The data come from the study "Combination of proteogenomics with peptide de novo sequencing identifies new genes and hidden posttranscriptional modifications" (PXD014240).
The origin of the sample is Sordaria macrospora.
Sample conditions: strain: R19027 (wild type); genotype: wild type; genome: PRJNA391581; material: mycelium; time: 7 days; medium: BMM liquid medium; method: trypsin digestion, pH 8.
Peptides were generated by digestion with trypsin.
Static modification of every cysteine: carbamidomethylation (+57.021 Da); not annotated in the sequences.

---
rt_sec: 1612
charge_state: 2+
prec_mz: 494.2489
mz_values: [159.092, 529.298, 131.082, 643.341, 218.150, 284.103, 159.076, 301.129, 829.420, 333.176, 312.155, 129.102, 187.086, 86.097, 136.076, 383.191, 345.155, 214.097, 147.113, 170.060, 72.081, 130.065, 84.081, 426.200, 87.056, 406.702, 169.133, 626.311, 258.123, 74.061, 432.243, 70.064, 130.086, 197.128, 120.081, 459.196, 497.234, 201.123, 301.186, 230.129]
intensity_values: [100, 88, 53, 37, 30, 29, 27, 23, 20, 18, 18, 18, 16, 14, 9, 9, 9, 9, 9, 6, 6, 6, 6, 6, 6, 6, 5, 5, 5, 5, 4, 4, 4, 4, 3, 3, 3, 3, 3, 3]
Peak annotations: y1 +K = 147.113 | y2 +A = 218.150 | y3 +D = 333.176 | y4 +V = 432.243 | y5 +P = 529.298 | y6 +N = 643.341 | y7 +W = 829.420 | b2 +SA = 159.076 | b3 +W = 345.155 | b4 +N = 459.196 | y1-H2O = 129.102 | y1-NH3 = 130.086 | y2-NH3 = 201.123 | y6-NH3 = 626.311 | y7-NH3²⁺ = 406.702 | a2 = 131.082 | PV-CO internal = 169.133 | PV internal = 197.128 | AW-CO internal = 230.129 | AW internal = 258.123 | WN internal = 301.129 | PVD internal = 312.155 | PVDA internal = 383.191 | NPVD internal = 426.200 | imm P = 70.064 | imm V = 72.081 | imm K-NH3 = 84.081 | imm N = 87.056 | imm W = 159.092
Peptide call: SAWNPVDAK
Estimated confidence: 0.99
Modified residues: none
Theoretical neutral mass: 986.4821 Da
Precursor error: +1.1 ppm
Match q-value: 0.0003
Cleavage: one end was not made by the enzyme
Order taken from the database: S1-A2